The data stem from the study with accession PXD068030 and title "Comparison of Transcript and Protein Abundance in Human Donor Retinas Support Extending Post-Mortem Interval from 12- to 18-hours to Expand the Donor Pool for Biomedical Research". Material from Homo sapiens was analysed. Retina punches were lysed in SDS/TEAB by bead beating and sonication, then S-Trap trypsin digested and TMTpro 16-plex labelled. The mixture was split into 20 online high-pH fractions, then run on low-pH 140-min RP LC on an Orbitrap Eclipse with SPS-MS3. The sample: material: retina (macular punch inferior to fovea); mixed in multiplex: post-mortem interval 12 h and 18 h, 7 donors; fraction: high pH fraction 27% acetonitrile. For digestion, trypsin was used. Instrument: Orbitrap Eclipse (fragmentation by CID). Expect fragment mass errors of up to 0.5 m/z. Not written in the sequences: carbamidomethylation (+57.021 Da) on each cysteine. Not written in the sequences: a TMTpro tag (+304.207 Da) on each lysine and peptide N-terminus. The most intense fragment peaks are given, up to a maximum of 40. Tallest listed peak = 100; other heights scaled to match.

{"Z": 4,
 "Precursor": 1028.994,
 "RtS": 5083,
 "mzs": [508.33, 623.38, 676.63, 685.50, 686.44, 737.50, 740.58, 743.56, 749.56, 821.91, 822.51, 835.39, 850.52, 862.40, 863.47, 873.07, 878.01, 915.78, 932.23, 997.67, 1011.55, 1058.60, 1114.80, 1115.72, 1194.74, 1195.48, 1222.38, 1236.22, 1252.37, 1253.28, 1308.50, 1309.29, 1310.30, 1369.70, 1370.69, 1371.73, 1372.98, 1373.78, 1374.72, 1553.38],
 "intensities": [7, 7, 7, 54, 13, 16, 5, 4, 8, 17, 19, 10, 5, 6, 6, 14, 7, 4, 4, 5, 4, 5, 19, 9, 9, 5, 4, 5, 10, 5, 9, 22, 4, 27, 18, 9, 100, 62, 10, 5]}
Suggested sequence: CFPGYLSVEERPCQSLCDLQPDFCLNDGK, 90%
Modified residues: only the fixed ones | Molecular formula: C165[13C]14H276N42[15N]4O56S4 | Theoretical neutral mass: 4111.9397 Da | Protein match: Interphotoreceptor matrix proteoglycan 2 (IMPG2, Q9BZV3) | Location: 1038-1066 | Protein's organism: Homo sapiens | Order not shown by the fragments: C1-R11, P12-L16, P21-C24, G28-K29
Fragment matches:
| m/z | ion |
|---|---|
| 508.33 | y2 |
| 623.38 | y3 |
| 685.50 | y9++ |
| 737.50 | y4 |
| 749.56 | y10++ |
| 821.91 | b11++ |
| 850.52 | y5 |
| 863.47 | y12++ |
| 1114.80 | b16++ |
| 1194.74 | b17++ |
| 1236.22 | y18++ |
| 1252.37 | b18++ |
| 1308.50 | b19++ |
| 1369.70 | y9 |
| 1370.69 | y9 iso1 |
| 1372.98 | b20++ |